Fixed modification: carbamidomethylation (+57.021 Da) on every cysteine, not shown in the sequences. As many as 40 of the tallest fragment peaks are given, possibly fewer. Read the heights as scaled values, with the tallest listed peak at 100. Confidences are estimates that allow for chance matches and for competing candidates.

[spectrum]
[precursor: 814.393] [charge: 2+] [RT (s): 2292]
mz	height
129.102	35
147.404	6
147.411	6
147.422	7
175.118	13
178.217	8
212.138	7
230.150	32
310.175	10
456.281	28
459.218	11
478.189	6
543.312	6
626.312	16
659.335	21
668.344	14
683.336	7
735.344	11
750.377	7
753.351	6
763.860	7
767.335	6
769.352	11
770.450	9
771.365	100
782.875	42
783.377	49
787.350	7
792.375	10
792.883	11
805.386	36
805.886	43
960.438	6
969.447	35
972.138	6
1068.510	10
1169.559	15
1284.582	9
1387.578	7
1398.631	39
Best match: TKNDTVWDLNMYK
How sure: almost certain
PTMs: none
Explained intensity: 53%
Bonds covered: 9 of 12
Precursor neutral mass: 1626.771 Da
Fragment ions:
783.377	y(6)
805.886	prec-NH3 2+
1398.631	y(11)
805.386	prec-H2O 2+
129.102	y(1)-H2O
969.447	y(7)
230.150	b(2)
659.335	b(6)
1169.559	y(9)
668.344	y(5)
459.218	b(4)
1068.510	y(8)
310.175	y(2)
1284.582	y(10)
763.860	y(12) 2+
212.138	b(2)-H2O
960.438	b(8)

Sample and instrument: Recorded for this sample: run type: standard. Dissociation method: HCD. These are synthetic peptides, not a digest.